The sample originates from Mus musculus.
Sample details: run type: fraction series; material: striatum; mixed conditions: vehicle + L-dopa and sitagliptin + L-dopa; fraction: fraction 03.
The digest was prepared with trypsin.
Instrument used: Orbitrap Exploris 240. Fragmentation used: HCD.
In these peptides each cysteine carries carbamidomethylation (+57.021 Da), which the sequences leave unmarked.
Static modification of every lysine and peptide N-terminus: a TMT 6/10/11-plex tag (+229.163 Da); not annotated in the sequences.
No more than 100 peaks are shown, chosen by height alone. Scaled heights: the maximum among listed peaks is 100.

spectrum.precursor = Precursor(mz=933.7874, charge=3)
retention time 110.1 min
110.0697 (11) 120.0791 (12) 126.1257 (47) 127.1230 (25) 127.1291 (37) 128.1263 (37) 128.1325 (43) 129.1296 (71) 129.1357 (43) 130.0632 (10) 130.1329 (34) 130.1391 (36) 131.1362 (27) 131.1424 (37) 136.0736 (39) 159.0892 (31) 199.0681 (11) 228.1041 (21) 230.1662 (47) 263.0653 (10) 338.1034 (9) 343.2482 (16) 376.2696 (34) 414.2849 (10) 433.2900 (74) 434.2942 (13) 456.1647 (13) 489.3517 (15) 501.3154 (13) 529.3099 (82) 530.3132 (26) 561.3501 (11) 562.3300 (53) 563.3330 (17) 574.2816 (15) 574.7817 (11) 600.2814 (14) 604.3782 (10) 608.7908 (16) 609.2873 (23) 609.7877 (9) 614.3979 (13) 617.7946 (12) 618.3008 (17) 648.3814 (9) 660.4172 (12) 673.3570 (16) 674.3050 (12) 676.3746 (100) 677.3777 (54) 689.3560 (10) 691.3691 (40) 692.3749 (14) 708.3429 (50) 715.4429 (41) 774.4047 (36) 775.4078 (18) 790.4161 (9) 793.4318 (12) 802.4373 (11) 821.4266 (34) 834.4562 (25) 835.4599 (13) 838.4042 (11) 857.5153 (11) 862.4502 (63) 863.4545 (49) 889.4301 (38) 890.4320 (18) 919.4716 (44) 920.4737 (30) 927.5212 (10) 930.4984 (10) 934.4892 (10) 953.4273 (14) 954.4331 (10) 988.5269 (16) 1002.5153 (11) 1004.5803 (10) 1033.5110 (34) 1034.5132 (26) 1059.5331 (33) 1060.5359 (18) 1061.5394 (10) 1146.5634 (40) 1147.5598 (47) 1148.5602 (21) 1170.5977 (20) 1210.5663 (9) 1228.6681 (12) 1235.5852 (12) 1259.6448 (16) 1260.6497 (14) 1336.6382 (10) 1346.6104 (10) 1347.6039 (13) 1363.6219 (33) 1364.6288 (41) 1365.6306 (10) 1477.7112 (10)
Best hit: LADFWGNNSEILSGLDM[Oxidation]EEGK
Probability correct: 99%
Elemental formula: C117[13C]8H193N27[15N]2O41S | Explained intensity: 75% | From protein: Transport and Golgi organization 2 homolog (Tango2, P54797) | Position in protein: 36-56 | Precursor neutral mass: 2798.340 Da
Peak labels:
Imm-F: 120.0791
reporter: 126.1257
reporter: 127.1230
reporter: 127.1291
reporter: 128.1263
reporter: 128.1325
reporter: 129.1296
reporter: 129.1357
reporter: 130.1329
reporter: 130.1391
reporter: 131.1362
reporter: 131.1424
Imm-W: 159.0892
cleaved tag: 230.1662
DM[Oxidation] internal: 263.0653
b(1)+: 343.2482
y(1)+: 376.2696
b(2)+: 414.2849
y(2)+: 433.2900
y(2)+ iso1: 434.2942
a(3)+: 501.3154
b(3)+: 529.3099
b(3)+ iso1: 530.3132
y(3)+: 562.3300
y(3)+ iso1: 563.3330
a(4)+: 648.3814
y(4)-H2O+: 673.3570
b(4)+: 676.3746
b(4)+ iso1: 677.3777
y(4)+: 691.3691
y(4)+ iso1: 692.3749
y(5)-CH4SO+: 774.4047
y(5)-CH4SO+ iso1: 775.4078
a(5)+: 834.4562
a(5)+ iso1: 835.4599
y(5)+: 838.4042
b(5)+: 862.4502
b(5)+ iso1: 863.4545
y(6)-CH4SO+: 889.4301
y(6)-CH4SO+ iso1: 890.4320
b(6)+: 919.4716
b(6)+ iso1: 920.4737
y(6)+: 953.4273
y(6)+ iso1: 954.4331
y(7)-CH4SO+: 1002.5153
b(7)+: 1033.5110
b(7)+ iso1: 1034.5132
y(8)-CH4SO+: 1059.5331
y(8)-CH4SO+ iso1: 1060.5359
y(8)-CH4SO+ iso2: 1061.5394
y(9)-CH4SO+: 1146.5634
b(8)+: 1147.5598
b(8)+ iso1: 1148.5602
y(9)+: 1210.5663
y(10)-CH4SO+: 1259.6448
y(10)-CH4SO+ iso1: 1260.6497
b(10)+: 1363.6219
b(10)+ iso1: 1364.6288
b(10)+ iso2: 1365.6306